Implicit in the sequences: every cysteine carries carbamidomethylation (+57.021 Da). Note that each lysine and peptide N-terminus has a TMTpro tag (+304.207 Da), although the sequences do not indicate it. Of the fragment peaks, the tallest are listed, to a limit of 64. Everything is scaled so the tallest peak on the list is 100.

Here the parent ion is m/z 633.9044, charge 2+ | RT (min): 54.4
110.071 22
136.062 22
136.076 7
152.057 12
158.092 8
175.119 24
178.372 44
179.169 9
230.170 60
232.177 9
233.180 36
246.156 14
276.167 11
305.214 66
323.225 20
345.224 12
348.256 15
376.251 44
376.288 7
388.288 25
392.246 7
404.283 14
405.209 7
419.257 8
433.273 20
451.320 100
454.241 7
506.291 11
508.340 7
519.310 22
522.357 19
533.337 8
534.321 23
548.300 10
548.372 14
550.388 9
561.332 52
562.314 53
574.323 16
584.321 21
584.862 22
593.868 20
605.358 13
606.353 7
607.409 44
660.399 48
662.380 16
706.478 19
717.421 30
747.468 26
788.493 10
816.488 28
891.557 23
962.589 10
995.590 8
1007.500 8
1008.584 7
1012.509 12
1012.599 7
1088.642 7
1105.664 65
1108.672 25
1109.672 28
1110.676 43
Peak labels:
305.214 → whole tag
348.256 → a1
376.251 → b1
433.273 → b2
451.320 → y1
533.337 → a3
550.388 → y2
561.332 → b3
607.409 → y3
660.399 → b4
706.478 → y4
717.421 → b5
788.493 → a6
816.488 → b6
891.557 → y6
Candidate peptides:
1. AGQVGVK [0.99]
Formula: C44[13C]14H101N11[15N]4O15; Mass error: -0.8 ppm; Bond coverage: 6 of 6; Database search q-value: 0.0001; Protein's organism: Mus musculus; Residues the ladder does not order: none

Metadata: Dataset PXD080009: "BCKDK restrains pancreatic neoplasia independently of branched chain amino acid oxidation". Taxonomy: Mus musculus. The sample: material: pancreas tissue; extract: phosphopeptide enrichment (Fe-NTA). Digestion was done with trypsin. For these measurements the instrument was Orbitrap Fusion Lumos and fragmentation was done by HCD.